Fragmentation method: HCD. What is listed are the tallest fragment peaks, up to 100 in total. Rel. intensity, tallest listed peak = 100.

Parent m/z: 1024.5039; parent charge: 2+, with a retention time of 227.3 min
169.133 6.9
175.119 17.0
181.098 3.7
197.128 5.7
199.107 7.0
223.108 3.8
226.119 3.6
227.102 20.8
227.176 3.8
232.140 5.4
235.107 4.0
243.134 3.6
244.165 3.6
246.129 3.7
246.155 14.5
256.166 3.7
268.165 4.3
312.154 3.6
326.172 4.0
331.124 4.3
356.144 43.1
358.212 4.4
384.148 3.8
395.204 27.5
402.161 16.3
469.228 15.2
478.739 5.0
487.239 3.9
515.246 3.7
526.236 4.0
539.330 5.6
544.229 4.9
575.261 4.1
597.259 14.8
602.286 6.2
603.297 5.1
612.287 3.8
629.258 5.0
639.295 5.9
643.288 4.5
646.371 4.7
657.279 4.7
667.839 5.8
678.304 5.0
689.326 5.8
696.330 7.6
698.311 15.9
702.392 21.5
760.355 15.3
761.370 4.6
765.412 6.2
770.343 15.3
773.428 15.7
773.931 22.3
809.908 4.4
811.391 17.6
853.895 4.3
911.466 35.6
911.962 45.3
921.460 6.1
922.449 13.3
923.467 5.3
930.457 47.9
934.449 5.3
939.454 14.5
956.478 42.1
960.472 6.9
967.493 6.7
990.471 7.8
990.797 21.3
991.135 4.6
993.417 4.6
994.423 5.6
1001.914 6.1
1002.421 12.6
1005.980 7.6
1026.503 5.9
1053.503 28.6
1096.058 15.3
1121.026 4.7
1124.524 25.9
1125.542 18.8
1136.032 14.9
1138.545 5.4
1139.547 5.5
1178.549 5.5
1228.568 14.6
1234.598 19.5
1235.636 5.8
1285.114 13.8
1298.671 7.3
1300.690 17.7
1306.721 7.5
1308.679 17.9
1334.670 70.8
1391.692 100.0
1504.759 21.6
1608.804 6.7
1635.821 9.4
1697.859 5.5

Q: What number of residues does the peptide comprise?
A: Length: 19 residues.

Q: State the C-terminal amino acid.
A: R (arginine).

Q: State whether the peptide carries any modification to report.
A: None.

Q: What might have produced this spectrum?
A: TSPEELGPLANQLTSDYGR
Confidence in the match: almost certain

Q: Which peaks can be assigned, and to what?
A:
y1	175.119
y2	232.140
LGP internal	268.165
PEE internal	356.144
y3	395.204
PEEL internal	469.228
b5	544.229
y5	597.259
b6-H2O	639.295
y12^2+	667.839
y6	698.311
b8	811.391
y17^2+	930.457
y8	939.454
y9	1053.503
y10	1124.524
y12	1334.670
y13	1391.692

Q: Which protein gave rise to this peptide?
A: Talin-1 (TLN1, Q9Y490), residues 1877 to 1895.

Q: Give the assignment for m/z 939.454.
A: The ion y8 accounts for m/z 939.454: the last 8 residues (QLTSDYGR), charge 1+.

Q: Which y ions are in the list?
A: y1, y2, y3, y5, y6, y8, y9, y10, y12, y13 and y17.

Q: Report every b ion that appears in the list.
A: b5 and b8.